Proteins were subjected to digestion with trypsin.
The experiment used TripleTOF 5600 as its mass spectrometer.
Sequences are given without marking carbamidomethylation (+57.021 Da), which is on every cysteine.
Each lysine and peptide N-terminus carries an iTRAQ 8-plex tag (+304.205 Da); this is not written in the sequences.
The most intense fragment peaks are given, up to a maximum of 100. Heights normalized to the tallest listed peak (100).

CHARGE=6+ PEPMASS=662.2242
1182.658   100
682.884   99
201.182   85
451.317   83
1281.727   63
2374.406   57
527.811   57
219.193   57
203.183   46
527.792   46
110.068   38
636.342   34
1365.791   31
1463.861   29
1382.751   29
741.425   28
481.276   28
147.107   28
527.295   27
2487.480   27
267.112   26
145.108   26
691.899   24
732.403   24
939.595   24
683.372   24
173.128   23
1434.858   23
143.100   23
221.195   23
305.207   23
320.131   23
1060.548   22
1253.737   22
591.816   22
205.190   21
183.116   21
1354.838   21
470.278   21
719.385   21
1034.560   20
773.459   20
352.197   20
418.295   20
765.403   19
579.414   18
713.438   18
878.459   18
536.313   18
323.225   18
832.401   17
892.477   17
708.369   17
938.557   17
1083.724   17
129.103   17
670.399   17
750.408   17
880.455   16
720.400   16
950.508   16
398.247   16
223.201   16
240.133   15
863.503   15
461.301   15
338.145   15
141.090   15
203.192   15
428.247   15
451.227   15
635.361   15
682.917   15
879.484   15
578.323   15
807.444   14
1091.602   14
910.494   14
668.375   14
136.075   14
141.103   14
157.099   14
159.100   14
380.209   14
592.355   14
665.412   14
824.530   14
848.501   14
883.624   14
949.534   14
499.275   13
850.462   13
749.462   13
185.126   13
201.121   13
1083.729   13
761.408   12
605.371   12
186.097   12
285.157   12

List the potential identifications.
* SKDDQVTVIGAGVTLHEALAAAESLKK - 0.99

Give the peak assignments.
1182.66 -> b5, 682.88 -> b7-H2O^2, 451.32 -> y1, 1281.73 -> b6, 2374.41 -> y18, 527.81 -> b4^2, 110.07 -> Imm-H, 1382.75 -> b7, 741.43 -> b8^2, 2487.48 -> y19, 691.90 -> b7^2, 683.37 -> b7-NH3^2, 1253.74 -> a6, 1354.84 -> y7, 352.20 -> int. TLH, 713.44 -> y8^2, 938.56 -> y12^2, 338.15 -> int. HEA, 428.25 -> int. QVTV, 451.23 -> int. LHEA, 824.53 -> b2, 883.62 -> y2, 749.46 -> y16^3, 1083.73 -> y4, 285.16 -> int. GAGV